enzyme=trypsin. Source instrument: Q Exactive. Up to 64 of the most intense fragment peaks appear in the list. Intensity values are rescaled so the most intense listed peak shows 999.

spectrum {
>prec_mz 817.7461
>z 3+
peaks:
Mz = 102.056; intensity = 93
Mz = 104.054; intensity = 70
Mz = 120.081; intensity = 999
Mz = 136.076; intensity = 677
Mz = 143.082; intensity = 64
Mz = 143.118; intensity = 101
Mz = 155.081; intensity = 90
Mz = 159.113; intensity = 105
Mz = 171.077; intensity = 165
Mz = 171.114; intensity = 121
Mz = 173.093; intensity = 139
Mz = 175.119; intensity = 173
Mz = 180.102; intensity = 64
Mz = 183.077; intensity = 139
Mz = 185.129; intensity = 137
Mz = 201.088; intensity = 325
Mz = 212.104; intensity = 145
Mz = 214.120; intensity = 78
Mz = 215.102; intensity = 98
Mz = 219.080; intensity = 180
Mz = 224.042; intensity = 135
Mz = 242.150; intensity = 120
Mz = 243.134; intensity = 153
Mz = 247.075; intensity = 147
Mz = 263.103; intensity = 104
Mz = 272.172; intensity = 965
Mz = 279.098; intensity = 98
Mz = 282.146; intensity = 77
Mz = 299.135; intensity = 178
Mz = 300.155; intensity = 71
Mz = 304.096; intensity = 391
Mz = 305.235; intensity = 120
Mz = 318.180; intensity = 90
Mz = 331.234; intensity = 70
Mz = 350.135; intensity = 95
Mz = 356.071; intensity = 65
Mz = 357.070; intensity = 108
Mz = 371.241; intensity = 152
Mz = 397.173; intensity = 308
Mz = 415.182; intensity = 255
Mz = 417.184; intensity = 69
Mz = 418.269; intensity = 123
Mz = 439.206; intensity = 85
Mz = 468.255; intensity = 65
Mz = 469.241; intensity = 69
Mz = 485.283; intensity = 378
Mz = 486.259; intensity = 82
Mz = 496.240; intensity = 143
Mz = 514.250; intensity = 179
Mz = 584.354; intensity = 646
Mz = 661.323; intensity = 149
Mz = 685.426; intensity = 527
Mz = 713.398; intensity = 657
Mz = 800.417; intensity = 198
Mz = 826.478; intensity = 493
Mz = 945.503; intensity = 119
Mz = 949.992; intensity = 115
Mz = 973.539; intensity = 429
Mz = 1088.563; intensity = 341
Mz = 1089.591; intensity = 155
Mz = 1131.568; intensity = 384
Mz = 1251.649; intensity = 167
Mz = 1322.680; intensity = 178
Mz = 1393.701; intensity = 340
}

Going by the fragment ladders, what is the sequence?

The precursor sits at m/z 817.7461 with charge 3+, so the neutral mass is 2450.216 Da.

y series (read from the C-terminus; start 19.018, water plus a proton):
y1 175.119: +156.101 = R
y2 272.172: +97.053 = P
y3 371.241: +99.069 = V
y4 485.283: +114.042 = N
y5 584.354: +99.071 = V
y6 713.398: +129.044 = E
y7 826.478: +113.080 = L/I
y8 973.539: +147.061 = F
y9 1088.563: +115.024 = D
y11 1322.680: +234.117 = possibly A + Y, or F + S, or H + P
y12 1393.701: +71.021 = A
MH+ minus the last y ion: 1057.52 = an unresolved gap

b series (read from the N-terminus; start 1.007, a proton):
b2 201.088: +200.081 = possibly A + E, or C + P
b3 300.155: +99.067 = V
b4 415.182: +115.027 = D
b5 514.250: +99.068 = V
b6 661.323: +147.073 = F

b 661.323 plus y 1393.701 differs from the neutral mass plus two protons by 397.21 = an unresolved gap

The steps fix [200.081]VDVF[397.21]A[234.117]DFLEVNVPR, where a mass stands for residues that they leave open. Mass does not tell L from I, so L stands for either.

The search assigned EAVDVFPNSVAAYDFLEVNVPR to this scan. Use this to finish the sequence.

200.081 = EA (calculated 200.080)
397.21 = PNSV (calculated 397.196)
234.117 = AY (calculated 234.100)
The peptide's calculated mass is 2450.212 Da.

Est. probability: 0.99
Peak annotations:
102.056	a1
120.081	imm(F)
136.076	imm(Y)
143.082	internal AA
143.118	internal AV-CO
171.114	internal AV
173.093	a2
175.119	y1
183.077	b2-H2O
201.088	b2
212.104	internal PN
214.120	internal VN
215.102	internal VD
242.150	internal VAA
243.134	internal LE
263.103	internal DF
272.172	y2
279.098	internal YD
282.146	b3-H2O
299.135	internal PNS
300.155	b3
350.135	internal AYD
371.241	y3
397.173	b4-H2O
415.182	b4
468.255	y4-NH3
469.241	internal PNSVA
485.283	y4
486.259	a5
496.240	b5-H2O
514.250	b5
584.354	y5
661.323	b6
713.398	y6
826.478	y7
973.539	y8
1088.563	y9
1251.649	y10
1322.680	y11
1393.701	y12